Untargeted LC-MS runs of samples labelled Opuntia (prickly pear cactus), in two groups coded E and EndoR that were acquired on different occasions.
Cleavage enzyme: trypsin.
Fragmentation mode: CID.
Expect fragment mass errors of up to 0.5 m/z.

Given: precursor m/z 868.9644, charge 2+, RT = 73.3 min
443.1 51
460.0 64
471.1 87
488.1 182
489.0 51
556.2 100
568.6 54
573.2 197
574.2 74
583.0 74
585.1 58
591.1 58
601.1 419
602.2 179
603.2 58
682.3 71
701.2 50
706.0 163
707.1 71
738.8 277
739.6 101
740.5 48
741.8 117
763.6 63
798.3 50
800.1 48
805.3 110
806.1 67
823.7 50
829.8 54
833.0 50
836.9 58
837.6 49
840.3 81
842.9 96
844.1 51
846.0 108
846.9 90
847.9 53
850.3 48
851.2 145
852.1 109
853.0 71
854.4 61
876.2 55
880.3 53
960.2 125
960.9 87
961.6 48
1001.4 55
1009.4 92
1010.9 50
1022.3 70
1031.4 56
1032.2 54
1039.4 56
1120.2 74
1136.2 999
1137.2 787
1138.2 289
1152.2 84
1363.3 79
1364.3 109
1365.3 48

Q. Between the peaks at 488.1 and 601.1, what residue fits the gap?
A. Gap: 113.0 | Match: leucine or isoleucine (L/I) | Residue mass: 113.1

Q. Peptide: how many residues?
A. It contains 16 residues.

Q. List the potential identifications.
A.
* LFIGGLPYAVDDTSLR - 0.99

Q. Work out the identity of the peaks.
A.
y10 1136.2
y10 iso1 1137.2
b6 601.1
y14(2+) 738.8
a6 or y5-H2O 573.2
b5 488.1
b6 iso1 602.2
y6 706.0
y7 805.3
b6-H2O 583.0
y13(2+) 682.3
y6 iso1 707.1
y9-NH3 1022.3
y7 iso1 806.1
a5 460.0
y5 591.1
b10 1031.4
y9 1039.4
y8 876.2
y10(2+) 568.6
b5 iso1 489.0

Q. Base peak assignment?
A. m/z 1136.2 is labelled y10, which refers to the last 10 residues (PYAVDDTSLR), charge 1+.

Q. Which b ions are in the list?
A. b5, b6 and b10.